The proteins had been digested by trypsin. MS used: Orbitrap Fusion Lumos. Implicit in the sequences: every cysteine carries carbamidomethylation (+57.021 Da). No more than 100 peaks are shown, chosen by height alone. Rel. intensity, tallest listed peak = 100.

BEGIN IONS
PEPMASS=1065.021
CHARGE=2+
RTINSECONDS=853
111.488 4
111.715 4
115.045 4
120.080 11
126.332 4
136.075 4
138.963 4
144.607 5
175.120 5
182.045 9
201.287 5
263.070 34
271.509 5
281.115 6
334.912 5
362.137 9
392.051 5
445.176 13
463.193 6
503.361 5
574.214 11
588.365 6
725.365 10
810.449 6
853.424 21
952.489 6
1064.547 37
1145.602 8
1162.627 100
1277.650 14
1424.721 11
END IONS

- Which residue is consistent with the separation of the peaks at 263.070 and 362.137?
  That is a gap of 99.067, so it matches valine (V) (residue mass 99.068).

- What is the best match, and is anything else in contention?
  #1 DM[Oxidation]VTELFDPLVQGEVQHR	very strong, 99%

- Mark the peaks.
  Imm-F	120.080
y1	175.120
b2	263.070
b3	362.137
b4-H2O	445.176
b5-H2O	574.214
y6	725.365
y7	853.424
y8	952.489
y10-NH3	1145.602
y10	1162.627
y11	1277.650
y12	1424.721

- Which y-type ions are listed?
  y1, y6, y7, y8, y10, y11 and y12.

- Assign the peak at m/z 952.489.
  m/z 952.489 is assigned as y8, that is, the last 8 residues (VQGEVQHR), charge 1+.

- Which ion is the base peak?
  m/z: 1162.627 | Ion: y10 | Description: the last 10 residues (PLVQGEVQHR), charge 1+

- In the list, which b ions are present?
  b2 and b3.